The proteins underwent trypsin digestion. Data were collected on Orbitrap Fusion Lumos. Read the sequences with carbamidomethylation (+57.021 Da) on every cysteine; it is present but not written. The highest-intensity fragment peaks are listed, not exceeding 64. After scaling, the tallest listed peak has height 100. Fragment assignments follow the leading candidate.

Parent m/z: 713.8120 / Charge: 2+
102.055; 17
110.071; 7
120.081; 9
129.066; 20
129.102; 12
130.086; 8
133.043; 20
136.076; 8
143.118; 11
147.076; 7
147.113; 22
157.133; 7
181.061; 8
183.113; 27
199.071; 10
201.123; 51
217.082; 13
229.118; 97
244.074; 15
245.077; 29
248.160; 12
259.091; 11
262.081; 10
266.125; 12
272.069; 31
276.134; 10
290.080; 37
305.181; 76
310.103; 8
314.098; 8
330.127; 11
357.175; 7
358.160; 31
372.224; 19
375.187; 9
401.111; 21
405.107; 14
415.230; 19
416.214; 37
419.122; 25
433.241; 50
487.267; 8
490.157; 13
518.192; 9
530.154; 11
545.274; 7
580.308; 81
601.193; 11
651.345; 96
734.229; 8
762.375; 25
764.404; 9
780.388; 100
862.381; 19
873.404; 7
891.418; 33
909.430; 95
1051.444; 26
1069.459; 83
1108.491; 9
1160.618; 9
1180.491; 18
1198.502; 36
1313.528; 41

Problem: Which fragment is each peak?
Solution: 102.055: Imm-E; 120.081: Imm-F; 129.102: y1-H2O; 130.086: y1-NH3; 133.043: Imm-C(cam); 147.113: y1; 201.123: a2; 217.082: internal-DE-CO; 229.118: b2; 245.077: internal-DE; 248.160: y2; 259.091: internal-EE; 272.069: internal-EC-H2O; 276.134: internal-FQ; 290.080: internal-EC; 305.181: y3; 330.127: internal-EEA; 358.160: b3; 401.111: internal-ECE-H2O; 405.107: internal-DEC; 415.230: y4-H2O; 416.214: y4-NH3; 419.122: internal-ECE; 433.241: y4; 490.157: internal-CEEA; 518.192: b4; 580.308: y5; 651.345: y6; 762.375: y7-H2O; 780.388: y7; 891.418: y8-H2O; 909.430: y8; 1051.444: y9-H2O; 1069.459: y9; 1180.491: y10-H2O; 1198.502: y10; 1313.528: y11

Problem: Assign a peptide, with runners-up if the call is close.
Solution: LDECEEAFQGTK (almost certain)

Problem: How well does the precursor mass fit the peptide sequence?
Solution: Compared with the calculated m/z (713.8114), the error amounts to +0.9 ppm.